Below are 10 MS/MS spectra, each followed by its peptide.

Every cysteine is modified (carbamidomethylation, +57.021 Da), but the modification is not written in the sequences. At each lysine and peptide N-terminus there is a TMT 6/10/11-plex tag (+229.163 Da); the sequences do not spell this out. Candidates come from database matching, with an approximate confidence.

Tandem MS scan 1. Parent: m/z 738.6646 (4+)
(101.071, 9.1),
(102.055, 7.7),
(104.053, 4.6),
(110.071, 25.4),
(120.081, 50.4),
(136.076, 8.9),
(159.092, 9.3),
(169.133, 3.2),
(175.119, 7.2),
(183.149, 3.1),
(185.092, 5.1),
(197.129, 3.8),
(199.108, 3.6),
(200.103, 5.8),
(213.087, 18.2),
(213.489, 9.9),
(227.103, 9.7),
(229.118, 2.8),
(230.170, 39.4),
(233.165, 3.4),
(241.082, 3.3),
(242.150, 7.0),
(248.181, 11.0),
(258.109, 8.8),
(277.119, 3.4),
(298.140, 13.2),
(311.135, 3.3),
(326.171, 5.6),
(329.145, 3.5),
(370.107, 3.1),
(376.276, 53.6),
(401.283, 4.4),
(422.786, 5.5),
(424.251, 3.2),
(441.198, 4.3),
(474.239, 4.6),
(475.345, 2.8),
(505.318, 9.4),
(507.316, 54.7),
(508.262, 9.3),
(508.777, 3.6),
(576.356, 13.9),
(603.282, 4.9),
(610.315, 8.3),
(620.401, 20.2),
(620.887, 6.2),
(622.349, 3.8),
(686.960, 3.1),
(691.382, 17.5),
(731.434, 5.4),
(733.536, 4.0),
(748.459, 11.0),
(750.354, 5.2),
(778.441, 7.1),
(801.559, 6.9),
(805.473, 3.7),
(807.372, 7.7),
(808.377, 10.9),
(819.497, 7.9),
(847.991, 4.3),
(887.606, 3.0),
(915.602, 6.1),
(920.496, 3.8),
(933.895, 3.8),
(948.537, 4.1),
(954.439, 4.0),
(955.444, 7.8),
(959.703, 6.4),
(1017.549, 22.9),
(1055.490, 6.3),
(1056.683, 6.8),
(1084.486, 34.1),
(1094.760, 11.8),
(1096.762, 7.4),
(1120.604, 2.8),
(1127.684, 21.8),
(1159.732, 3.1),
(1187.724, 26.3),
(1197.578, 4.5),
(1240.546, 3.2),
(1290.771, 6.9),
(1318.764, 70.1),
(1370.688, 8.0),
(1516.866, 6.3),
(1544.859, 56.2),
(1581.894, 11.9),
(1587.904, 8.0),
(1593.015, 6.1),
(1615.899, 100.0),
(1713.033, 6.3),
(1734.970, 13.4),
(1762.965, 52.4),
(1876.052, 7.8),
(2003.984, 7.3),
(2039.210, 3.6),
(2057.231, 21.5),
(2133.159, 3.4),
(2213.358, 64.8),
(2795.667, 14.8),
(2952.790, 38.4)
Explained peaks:
b_11: 1615.90
b_8: 1318.76
b_10: 1544.86
y_2: 507.32
y_1: 376.28
b_12: 1762.97
immonium F: 120.08
whole tag: 230.17
b_7: 1187.72
y_3: 620.40
a_12: 1734.97
int. PEA: 298.14
y_4: 748.46
int. PE: 227.10
immonium Q: 101.07
int. QE: 258.11
a_11: 1587.90
y_5: 819.50
b_13: 1876.05
immonium E: 102.06
int. LQ: 242.15
b_3: 801.56
a_8: 1290.77
b_6: 1056.68
a_10: 1516.87
int. AQ: 200.10
y_4-NH3: 731.43
immonium M: 104.05
b_3^2+: 401.28
y_6: 948.54
int. PE-CO: 199.11
int. QEA: 329.15
b_15: 2133.16
int. QEA-H2O: 311.14
a_7: 1159.73
Assignment: TLKPGTMMPEAFLQEAQIMK (confidence 0.99)
Elemental formula: C124[13C]12H226N27[15N]3O35S3
Theoretical neutral mass: 2950.6303 Da
Protein's organism: Homo sapiens
Observed mass: 2950.629 Da
Order taken from the database: T1-K3, P4-T6, P9-E10

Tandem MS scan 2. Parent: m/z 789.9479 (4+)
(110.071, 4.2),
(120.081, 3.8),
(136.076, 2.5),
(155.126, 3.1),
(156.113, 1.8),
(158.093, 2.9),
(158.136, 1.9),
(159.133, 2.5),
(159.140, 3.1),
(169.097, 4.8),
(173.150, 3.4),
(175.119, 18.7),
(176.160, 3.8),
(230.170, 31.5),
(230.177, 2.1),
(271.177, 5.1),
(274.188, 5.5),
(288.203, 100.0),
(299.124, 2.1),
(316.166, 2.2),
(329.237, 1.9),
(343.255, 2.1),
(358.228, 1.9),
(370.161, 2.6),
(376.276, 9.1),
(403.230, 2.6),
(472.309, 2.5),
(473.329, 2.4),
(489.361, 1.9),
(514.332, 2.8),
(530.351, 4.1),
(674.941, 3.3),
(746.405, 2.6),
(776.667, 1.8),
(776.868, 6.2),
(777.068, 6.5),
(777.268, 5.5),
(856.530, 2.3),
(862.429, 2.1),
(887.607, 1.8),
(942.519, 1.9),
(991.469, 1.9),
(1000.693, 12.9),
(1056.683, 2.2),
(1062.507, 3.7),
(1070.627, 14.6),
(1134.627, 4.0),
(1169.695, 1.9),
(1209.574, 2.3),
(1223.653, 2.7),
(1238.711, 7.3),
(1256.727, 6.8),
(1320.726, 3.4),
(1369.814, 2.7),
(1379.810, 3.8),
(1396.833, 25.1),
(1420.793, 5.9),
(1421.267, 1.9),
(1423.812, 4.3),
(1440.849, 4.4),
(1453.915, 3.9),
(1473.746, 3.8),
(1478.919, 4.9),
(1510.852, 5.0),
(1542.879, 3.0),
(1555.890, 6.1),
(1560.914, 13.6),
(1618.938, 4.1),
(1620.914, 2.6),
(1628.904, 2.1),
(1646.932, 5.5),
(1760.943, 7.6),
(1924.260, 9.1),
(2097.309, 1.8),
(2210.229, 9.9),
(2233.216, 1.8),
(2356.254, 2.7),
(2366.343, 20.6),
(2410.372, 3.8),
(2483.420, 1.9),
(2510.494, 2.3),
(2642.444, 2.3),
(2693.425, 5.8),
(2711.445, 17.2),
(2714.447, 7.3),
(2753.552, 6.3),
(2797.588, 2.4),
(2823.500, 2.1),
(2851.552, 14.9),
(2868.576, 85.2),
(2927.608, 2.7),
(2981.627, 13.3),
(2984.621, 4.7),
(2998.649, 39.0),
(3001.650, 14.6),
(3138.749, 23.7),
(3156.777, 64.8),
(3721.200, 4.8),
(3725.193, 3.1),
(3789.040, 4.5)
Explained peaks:
y_2: 288.20
prec: 3156.78
whole tag: 230.17
b_8: 1396.83
y_1: 175.12
b_18-H2O: 2851.55
y_12: 1760.94
b_10: 1646.93
y_2-NH3: 271.18
y_10: 1510.85
a_10: 1618.94
immonium F: 120.08
b_8-NH3: 1379.81
b_9-NH3: 1542.88
y_1-NH3: 158.09
b_2: 514.33
y_6: 746.41
y_3: 403.23
immonium Y: 136.08
b_10-H2O: 1628.90
b_1: 358.23
y_14: 2233.22
Assignment: QRPAEIKDYSPYFKTIEDLR (confidence 0.99)
Elemental formula: C136[13C]12H233N32[15N]3O40
Theoretical neutral mass: 3155.7588 Da
Protein's organism: Homo sapiens
Observed mass: 3155.762 Da
Order taken from the database: P3-I6, K7-D8, Y9-S10, P11-K14, T15-E17

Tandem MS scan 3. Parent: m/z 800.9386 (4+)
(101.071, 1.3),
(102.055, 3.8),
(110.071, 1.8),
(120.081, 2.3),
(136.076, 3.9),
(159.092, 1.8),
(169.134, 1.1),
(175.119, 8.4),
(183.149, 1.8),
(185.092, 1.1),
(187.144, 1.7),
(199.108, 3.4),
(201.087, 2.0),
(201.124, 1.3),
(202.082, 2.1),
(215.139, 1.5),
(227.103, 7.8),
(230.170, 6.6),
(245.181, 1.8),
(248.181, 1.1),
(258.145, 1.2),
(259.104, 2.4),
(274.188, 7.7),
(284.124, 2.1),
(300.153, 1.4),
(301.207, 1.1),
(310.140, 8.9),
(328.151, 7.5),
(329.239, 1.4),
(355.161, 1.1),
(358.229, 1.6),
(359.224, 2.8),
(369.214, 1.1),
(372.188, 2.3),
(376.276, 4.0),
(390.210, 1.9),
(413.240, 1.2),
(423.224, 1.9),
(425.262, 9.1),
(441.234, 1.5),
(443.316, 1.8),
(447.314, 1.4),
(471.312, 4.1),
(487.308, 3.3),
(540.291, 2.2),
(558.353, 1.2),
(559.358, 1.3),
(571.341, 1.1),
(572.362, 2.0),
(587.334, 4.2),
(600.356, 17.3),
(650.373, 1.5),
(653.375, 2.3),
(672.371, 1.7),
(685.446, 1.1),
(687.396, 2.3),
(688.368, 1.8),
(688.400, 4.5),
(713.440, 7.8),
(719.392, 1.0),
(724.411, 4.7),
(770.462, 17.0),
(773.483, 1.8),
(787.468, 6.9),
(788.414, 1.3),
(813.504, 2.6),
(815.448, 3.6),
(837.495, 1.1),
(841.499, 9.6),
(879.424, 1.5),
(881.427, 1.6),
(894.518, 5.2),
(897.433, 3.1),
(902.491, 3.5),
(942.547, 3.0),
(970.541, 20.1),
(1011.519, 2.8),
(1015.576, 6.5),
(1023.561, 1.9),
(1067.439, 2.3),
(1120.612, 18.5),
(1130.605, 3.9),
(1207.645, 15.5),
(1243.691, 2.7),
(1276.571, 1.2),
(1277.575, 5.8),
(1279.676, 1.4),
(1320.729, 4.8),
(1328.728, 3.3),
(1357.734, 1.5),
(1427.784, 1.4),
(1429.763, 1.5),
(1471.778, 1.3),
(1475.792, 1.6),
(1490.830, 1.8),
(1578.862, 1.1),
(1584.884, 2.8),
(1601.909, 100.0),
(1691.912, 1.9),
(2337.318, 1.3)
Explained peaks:
b_8: 970.54
y_10: 1120.61
b_4: 600.36
b_6: 770.46
y_11: 1207.65
b_7: 841.50
y_3: 425.26
int. PET-H2O: 310.14
y_1: 175.12
b_5: 713.44
int. PET: 328.15
whole tag: 230.17
y_8: 894.52
y_12: 1320.73
y_6: 724.41
b_3: 471.31
immonium E: 102.06
a_8: 942.55
a_7: 813.50
int. NSG: 259.10
int. NSGL: 372.19
y_5: 653.38
y_4: 540.29
int. PEG: 284.12
a_4: 572.36
y_16: 1691.91
y_9: 1023.56
immonium H: 110.07
a_3: 443.32
y_14: 1490.83
b_2: 358.23
int. PETI: 441.23
b_11-H2O: 1279.68
int. GLEL: 413.24
int. SGL: 258.15
int. GAEP: 355.16
a_5: 685.45
b_1: 301.21
y_7: 837.50
Assignment: AGLELGAEPETIVNSGLISPEGLAIDHIR (confidence 0.99)
Elemental formula: C138[13C]4H235N36[15N]O46
Theoretical neutral mass: 3199.7291 Da
Protein's organism: Homo sapiens
Observed mass: 3199.725 Da
Order taken from the database: P9-V13, N14-S15, G16-L17, H27-I28

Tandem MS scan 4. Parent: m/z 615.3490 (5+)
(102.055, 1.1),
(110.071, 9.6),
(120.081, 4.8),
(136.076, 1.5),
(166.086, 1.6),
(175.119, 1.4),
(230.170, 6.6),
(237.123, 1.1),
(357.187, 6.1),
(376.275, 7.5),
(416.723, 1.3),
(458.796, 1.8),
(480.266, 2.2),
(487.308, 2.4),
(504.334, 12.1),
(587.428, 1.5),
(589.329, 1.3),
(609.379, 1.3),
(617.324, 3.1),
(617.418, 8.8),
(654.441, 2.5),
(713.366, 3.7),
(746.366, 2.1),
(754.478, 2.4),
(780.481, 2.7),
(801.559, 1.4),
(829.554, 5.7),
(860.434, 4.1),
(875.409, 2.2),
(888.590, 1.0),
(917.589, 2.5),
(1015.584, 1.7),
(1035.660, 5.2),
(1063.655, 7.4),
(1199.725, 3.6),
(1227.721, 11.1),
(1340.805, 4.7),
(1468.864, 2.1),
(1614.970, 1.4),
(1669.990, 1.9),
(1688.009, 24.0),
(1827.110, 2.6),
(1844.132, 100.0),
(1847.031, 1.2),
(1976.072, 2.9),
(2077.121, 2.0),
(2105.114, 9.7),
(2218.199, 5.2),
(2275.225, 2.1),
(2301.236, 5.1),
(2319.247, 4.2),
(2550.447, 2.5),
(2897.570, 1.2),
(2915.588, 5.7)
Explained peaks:
y_2: 504.33
b_12: 2105.11
immonium H: 110.07
y_3: 617.42
y_1: 376.28
whole tag: 230.17
b_13: 2218.20
b_14-H2O: 2301.24
b_14: 2319.25
b_11: 1976.07
y_4: 754.48
y_2-NH3: 487.31
a_12: 2077.12
b_10: 1847.03
immonium E: 102.06
Assignment: AAEDKCKQVEEELTHLQK (confidence 0.90)
Elemental formula: C122[13C]16H230N30[15N]4O41S
Theoretical neutral mass: 3071.7097 Da
Protein's organism: Homo sapiens
Observed mass: 3071.709 Da
Order taken from the database: A1-E10

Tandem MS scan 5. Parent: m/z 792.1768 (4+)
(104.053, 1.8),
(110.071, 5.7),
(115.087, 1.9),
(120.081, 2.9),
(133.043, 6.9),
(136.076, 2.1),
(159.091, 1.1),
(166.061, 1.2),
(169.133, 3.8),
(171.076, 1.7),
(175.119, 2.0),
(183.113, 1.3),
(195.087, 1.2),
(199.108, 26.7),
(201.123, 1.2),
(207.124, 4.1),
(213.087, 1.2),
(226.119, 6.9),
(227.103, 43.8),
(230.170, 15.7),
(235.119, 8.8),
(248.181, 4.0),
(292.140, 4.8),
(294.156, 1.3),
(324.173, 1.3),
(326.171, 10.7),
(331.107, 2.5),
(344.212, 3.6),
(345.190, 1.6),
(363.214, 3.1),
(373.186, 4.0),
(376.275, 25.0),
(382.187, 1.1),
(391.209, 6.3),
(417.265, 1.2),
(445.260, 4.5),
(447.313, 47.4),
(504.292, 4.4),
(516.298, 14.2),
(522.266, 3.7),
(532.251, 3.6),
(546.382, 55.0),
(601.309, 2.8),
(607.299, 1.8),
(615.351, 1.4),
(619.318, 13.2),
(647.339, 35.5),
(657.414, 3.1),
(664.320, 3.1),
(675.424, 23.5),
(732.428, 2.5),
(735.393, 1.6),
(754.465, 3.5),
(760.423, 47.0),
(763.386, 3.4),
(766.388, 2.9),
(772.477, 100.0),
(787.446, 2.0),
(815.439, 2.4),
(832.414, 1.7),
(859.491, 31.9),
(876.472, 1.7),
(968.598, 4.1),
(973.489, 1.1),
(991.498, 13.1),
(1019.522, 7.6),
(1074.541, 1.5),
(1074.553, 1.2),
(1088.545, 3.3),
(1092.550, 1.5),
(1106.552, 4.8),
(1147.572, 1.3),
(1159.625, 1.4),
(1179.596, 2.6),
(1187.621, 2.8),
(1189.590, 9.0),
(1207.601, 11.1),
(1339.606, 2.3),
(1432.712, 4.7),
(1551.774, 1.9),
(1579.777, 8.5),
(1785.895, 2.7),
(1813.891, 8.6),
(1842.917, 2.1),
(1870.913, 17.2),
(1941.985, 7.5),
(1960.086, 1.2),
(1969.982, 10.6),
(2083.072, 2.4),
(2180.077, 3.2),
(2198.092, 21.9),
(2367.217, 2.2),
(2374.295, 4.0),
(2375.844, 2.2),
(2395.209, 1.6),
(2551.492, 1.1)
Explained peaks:
y_5: 772.48
y_3: 546.38
y_2: 447.31
b_5: 760.42
int. PE: 227.10
b_4: 647.34
b_6: 859.49
int. TP: 199.11
y_1: 376.28
y_4: 675.42
b_18: 2198.09
b_15: 1870.91
whole tag: 230.17
b_3: 516.30
int. PHGVID: 619.32
b_9: 1207.60
int. IDP: 326.17
b_16: 1969.98
b_9-H2O: 1189.59
int. PH: 235.12
b_14: 1813.89
b_12: 1579.78
b_7: 1019.52
a_16: 1941.99
int. PQ: 226.12
immonium C(cam): 133.04
int. PHGV: 391.21
immonium H: 110.07
b_8: 1106.55
int. PHG: 292.14
b_11: 1432.71
b_2: 445.26
int. PHGVI: 504.29
y_7: 968.60
int. PH-CO: 207.12
int. PQF: 373.19
b_1: 344.21
y_5-H2O: 754.47
b_8-H2O: 1088.55
b_18-H2O: 2180.08
y_4-H2O: 657.41
int. PQFPHG: 664.32
immonium F: 120.08
a_14: 1785.90
a_5: 732.43
b_17: 2083.07
a_15: 1842.92
int. PQFPH: 607.30
immonium M: 104.05
int. HGV: 294.16
int. HG: 195.09
int. DP: 213.09
a_2: 417.27
int. FPH: 382.19
Assignment: NTAMLVCSTPQFPHGVIDPVPEVAK (confidence 0.99)
Elemental formula: C136[13C]8H231N33[15N]2O40S2
Theoretical neutral mass: 3164.6768 Da
Protein's organism: Homo sapiens
Observed mass: 3164.678 Da
Order taken from the database: P10-Q11, P13-H14, P19-V20

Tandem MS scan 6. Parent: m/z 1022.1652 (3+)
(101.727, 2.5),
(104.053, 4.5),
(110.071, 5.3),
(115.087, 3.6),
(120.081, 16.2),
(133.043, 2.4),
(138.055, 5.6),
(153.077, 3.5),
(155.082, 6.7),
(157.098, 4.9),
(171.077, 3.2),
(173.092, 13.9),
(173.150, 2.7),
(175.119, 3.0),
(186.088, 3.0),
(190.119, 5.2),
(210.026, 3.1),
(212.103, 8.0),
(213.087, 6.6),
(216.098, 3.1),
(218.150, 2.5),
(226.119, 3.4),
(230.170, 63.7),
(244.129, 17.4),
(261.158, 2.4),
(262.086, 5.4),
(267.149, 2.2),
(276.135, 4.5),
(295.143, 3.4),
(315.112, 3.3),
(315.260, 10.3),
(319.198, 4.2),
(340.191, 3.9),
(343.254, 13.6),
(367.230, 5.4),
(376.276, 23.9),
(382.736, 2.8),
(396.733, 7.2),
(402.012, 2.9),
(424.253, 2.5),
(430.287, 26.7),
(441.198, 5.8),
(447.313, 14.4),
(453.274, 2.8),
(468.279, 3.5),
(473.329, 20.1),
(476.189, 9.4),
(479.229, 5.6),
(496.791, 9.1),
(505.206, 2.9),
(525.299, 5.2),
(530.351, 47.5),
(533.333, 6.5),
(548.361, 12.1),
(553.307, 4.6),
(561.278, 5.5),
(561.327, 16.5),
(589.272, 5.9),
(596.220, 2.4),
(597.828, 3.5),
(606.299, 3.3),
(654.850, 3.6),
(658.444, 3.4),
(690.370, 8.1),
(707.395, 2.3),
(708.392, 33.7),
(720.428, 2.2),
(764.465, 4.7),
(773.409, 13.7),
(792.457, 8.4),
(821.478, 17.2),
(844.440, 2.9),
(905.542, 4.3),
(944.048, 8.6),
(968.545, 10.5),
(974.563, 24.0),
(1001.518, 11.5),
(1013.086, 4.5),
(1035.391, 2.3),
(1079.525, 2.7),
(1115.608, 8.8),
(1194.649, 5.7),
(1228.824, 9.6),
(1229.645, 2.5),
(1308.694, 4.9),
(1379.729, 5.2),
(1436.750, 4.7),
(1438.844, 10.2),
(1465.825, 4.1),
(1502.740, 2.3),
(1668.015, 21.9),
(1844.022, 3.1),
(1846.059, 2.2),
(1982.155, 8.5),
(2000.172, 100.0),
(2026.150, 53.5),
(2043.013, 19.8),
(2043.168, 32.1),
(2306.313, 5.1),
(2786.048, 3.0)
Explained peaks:
b_2: 430.29
y_1: 376.28
b_1: 343.25
a_1: 315.26
y_10^2+: 690.37
y_8: 1194.65
y_10: 1379.73
y_9: 1308.69
immonium M: 104.05
y_9^2+: 654.85
y_8^2+: 597.83
immonium C(cam): 133.04
Assignment: LSGAMCTSCASQTTANDPYTVRSK (confidence 0.90)
Elemental formula: C120[13C]8H212N34[15N]2O44S3
Theoretical neutral mass: 3063.4829 Da
Protein's organism: Homo sapiens
Observed mass: 3063.474 Da
Order taken from the database: G3-T14, D17-S23

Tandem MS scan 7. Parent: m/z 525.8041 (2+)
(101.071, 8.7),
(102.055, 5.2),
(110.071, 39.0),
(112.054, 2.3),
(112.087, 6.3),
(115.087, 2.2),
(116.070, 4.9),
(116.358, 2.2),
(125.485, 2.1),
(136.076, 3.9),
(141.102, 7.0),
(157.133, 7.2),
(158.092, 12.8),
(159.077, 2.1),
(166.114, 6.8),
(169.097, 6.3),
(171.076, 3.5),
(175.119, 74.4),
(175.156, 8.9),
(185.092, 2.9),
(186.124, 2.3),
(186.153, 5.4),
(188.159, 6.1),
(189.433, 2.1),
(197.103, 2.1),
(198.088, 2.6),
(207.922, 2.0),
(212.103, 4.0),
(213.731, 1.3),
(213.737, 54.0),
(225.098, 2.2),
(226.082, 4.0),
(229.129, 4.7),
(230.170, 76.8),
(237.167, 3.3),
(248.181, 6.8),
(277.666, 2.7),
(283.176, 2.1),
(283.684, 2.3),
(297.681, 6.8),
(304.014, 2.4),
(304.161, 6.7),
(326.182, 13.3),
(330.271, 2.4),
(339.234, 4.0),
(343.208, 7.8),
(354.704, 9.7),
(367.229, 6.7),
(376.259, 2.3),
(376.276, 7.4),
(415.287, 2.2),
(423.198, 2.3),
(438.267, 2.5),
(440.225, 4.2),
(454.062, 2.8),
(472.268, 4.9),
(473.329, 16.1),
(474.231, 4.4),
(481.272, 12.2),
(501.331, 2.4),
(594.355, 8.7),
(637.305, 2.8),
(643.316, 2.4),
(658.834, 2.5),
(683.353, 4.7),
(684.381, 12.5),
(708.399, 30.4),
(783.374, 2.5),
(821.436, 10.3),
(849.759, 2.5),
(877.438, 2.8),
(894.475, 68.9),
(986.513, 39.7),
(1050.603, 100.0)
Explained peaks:
prec: 1050.60
whole tag: 230.17
y_1: 175.12
immonium H: 110.07
b_4: 708.40
y_3-NH3: 326.18
y_1-NH3: 158.09
y_6: 684.38
b_2: 481.27
b_4^2+: 354.70
b_3: 594.36
y_3: 343.21
b_1: 367.23
immonium R-NH3: 112.09
y_4^2+: 229.13
y_4-NH3: 440.23
a_1: 339.23
Assignment: HNLNPAR (confidence 0.85)
Elemental formula: C42[13C]4H76N15[15N]O12
Theoretical neutral mass: 1049.5933 Da
Observed mass: 1049.594 Da
Order taken from the database: P5-A6

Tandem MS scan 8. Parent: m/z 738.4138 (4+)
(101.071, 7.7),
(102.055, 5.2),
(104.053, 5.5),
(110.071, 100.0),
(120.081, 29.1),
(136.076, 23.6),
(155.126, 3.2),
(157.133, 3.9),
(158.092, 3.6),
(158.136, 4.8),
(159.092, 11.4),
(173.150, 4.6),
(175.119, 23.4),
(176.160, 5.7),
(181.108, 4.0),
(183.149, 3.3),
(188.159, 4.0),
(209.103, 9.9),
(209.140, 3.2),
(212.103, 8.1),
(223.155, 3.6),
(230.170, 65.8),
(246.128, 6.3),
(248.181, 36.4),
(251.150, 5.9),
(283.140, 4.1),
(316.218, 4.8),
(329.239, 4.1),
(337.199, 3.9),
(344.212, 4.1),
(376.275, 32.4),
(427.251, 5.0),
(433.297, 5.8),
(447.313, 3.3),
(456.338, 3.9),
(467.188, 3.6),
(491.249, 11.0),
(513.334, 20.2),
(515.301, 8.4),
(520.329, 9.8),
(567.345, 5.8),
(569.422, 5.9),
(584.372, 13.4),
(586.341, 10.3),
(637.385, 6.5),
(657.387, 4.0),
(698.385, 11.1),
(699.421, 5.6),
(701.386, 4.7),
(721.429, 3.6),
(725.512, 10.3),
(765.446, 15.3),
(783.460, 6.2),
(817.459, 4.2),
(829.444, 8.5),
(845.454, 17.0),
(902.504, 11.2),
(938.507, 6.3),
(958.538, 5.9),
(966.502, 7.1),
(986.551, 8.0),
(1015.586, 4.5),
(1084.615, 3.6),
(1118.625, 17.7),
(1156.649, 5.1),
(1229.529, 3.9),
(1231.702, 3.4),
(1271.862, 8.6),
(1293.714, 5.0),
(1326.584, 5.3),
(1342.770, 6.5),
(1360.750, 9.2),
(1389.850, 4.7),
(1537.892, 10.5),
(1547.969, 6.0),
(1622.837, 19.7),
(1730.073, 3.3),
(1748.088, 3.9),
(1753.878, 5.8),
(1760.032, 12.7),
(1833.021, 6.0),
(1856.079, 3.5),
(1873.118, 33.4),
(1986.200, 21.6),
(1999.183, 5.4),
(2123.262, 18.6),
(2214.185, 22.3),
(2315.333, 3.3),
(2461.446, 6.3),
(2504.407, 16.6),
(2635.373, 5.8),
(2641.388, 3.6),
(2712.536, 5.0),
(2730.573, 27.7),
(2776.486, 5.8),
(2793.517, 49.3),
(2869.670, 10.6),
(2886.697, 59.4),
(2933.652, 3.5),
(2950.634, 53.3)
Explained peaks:
whole tag: 230.17
prec: 2950.63
immonium F: 120.08
y_1: 175.12
b_5: 1118.63
immonium W: 159.09
b_7: 1360.75
immonium Q: 101.07
y_13: 1833.02
immonium E: 102.06
y_1-NH3: 158.09
b_6: 1231.70
b_13: 2315.33
Assignment: WTKEDLELINKWAFQGER (confidence 0.90)
Elemental formula: C128[13C]12H215N30[15N]3O36
Theoretical neutral mass: 2949.6321 Da
Protein's organism: Homo sapiens
Observed mass: 2949.626 Da
Order taken from the database: W1-D5, L8-A13, F14-E17

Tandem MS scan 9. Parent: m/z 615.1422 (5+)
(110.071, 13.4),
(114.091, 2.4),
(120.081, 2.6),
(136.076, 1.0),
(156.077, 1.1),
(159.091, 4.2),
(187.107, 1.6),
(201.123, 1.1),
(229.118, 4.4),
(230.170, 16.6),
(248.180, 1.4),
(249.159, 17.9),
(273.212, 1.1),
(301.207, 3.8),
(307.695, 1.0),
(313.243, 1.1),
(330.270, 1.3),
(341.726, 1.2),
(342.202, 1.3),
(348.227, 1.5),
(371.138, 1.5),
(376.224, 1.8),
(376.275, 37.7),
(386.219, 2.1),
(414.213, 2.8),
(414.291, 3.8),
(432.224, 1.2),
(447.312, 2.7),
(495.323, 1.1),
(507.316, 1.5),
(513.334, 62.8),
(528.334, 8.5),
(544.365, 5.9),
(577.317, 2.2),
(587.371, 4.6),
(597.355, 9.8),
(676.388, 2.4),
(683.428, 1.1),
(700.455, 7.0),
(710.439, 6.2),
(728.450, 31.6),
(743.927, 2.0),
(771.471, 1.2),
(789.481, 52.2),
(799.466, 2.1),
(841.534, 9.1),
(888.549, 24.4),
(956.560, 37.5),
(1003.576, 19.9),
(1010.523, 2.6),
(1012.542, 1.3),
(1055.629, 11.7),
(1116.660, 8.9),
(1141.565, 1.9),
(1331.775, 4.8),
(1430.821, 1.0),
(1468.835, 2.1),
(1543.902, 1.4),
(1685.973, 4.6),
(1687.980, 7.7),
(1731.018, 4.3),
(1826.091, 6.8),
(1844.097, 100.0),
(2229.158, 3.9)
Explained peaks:
y_1: 376.28
whole tag: 230.17
immonium H: 110.07
y_3: 544.37
immonium W: 159.09
b_15: 2229.16
y_2: 447.31
immonium F: 120.08
b_4: 676.39
b_3: 577.32
Assignment: EAFVVEEWVKETHADLWPAK (confidence 0.90)
Elemental formula: C136[13C]12H222N29[15N]3O38
Theoretical neutral mass: 3070.6736 Da
Protein's organism: Homo sapiens
Observed mass: 3070.675 Da
Order taken from the database: E1-F3, V5-D15, L16-W17

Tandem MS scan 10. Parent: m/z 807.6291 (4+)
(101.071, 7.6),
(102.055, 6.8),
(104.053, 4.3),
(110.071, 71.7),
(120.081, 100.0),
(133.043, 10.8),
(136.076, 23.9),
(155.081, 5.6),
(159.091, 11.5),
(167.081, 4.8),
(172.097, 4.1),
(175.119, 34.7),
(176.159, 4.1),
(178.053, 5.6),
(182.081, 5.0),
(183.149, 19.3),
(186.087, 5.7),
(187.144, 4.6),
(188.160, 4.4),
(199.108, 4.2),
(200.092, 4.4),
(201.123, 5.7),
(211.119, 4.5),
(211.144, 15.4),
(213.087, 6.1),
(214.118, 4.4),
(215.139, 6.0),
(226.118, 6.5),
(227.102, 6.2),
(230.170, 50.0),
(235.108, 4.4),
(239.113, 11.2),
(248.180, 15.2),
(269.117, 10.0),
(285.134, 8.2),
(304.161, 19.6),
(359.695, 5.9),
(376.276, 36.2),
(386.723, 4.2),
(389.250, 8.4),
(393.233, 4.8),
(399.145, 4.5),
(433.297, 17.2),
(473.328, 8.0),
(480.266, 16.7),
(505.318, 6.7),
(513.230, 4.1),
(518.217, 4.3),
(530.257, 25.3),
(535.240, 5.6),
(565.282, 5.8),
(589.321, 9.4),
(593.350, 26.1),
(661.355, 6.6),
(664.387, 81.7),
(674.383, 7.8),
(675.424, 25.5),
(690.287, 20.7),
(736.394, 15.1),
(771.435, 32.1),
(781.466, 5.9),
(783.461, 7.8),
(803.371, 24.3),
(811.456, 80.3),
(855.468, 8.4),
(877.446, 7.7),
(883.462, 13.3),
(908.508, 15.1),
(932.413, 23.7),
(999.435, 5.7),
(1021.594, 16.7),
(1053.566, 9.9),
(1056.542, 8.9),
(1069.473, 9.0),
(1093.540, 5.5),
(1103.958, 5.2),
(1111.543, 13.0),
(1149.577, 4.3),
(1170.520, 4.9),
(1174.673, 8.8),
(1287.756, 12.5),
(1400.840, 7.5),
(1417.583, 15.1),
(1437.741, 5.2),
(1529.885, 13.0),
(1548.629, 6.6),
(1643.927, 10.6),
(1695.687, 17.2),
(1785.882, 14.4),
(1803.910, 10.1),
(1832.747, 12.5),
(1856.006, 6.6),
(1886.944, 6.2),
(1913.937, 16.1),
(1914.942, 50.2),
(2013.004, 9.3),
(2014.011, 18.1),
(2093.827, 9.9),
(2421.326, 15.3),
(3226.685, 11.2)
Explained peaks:
immonium F: 120.08
b_4: 664.39
b_5: 811.46
immonium H: 110.07
whole tag: 230.17
y_1: 175.12
b_3: 593.35
y_4: 530.26
y_6: 803.37
immonium Y: 136.08
y_7: 932.41
y_5: 690.29
y_2: 304.16
int. PL-CO: 183.15
y_13: 1695.69
b_2: 480.27
b_7: 1021.59
int. PL: 211.14
y_11: 1417.58
b_6: 908.51
y_14: 1832.75
int. TH: 239.11
immonium C(cam): 133.04
y_16: 2093.83
y_8: 1069.47
int. HF: 285.13
a_5: 783.46
immonium E: 102.06
y_12: 1548.63
int. PE: 227.10
int. SI: 201.12
y_8^2+: 535.24
y_17^2+: 1103.96
y_9: 1170.52
b_1: 393.23
int. TH-CO: 211.12
int. CTH: 399.15
immonium M: 104.05
int. PE-CO: 199.11
y_4-NH3: 513.23
Assignment: YSIAFPLLCTHFMSCTHELCPEER (confidence 0.99)
Elemental formula: C139[13C]4H216N35[15N]O41S4
Theoretical neutral mass: 3226.4911 Da
Protein's organism: Homo sapiens
Observed mass: 3226.487 Da
Order taken from the database: C9-T10, S14-C15, P21-E22

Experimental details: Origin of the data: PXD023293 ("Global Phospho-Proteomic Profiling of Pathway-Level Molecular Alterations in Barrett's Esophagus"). The sample under study is from Homo sapiens. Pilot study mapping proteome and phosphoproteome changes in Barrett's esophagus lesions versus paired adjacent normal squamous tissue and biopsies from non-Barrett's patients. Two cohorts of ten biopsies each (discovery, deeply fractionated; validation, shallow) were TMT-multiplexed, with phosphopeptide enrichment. Protease used: trypsin. Instrument for these spectra: Q Exactive HF-X. Fragments with a clear isotope pattern were recalculated as singly charged ions.